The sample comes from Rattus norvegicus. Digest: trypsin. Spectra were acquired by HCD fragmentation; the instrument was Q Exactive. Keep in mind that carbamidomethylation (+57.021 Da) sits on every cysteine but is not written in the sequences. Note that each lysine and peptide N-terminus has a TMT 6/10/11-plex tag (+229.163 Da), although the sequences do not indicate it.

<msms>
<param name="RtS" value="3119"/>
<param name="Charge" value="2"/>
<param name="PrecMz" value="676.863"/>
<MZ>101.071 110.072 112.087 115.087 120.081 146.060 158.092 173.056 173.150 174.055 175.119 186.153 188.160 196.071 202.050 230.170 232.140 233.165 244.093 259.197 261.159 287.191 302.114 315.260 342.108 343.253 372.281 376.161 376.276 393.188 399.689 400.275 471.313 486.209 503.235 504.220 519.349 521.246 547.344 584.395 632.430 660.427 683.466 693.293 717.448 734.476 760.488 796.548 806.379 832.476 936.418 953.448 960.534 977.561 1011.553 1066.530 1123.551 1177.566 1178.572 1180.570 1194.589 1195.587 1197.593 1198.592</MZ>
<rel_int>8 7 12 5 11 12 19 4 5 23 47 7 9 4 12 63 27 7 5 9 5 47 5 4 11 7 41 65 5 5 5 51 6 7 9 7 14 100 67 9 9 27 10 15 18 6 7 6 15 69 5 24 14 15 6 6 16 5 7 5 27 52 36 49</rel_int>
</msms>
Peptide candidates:
1) GIFLGDQW[+31.9898]R (90%)
Chemical formula: C59[13C]4H94N15[15N]O17
Calculated monoisotopic mass: 1351.7087 Da
Explained intensity: 66%
Cleavages seen: 8 of 8
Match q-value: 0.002
Protein match: Pumilio homolog 1 (Pum1, A6ISP6)
Residues: 165-173
Organism: Rattus norvegicus
Order not fixed by the main ion series: none
Peak annotations:
m/z 175.119: y(1) +R
m/z 393.188: y(2) +W[+31.9898]
m/z 521.246: y(3) +Q
m/z 693.293: y(5) +GD
m/z 806.379: y(6) +L
m/z 953.448: y(7) +F
m/z 1066.530: y(8) +I
m/z 287.191: b(1) +G
m/z 400.275: b(2) +I
m/z 547.344: b(3) +F
m/z 660.427: b(4) +L
m/z 717.448: b(5) +G
m/z 832.476: b(6) +D
m/z 960.534: b(7) +Q
m/z 158.092: y(1)-NH3
m/z 376.161: y(2)-NH3
m/z 503.235: y(3)-H2O
m/z 504.220: y(3)-NH3
m/z 936.418: y(7)-NH3
m/z 259.197: a(1)
m/z 372.281: a(2)
m/z 519.349: a(3)
m/z 632.430: a(4)
m/z 173.056: int. GD
m/z 233.165: int. IF-CO
m/z 244.093: int. DQ
m/z 261.159: int. IF
m/z 101.071: imm(Q)
m/z 112.087: imm(R-NH3)
m/z 120.081: imm(F)
m/z 230.170: tag ion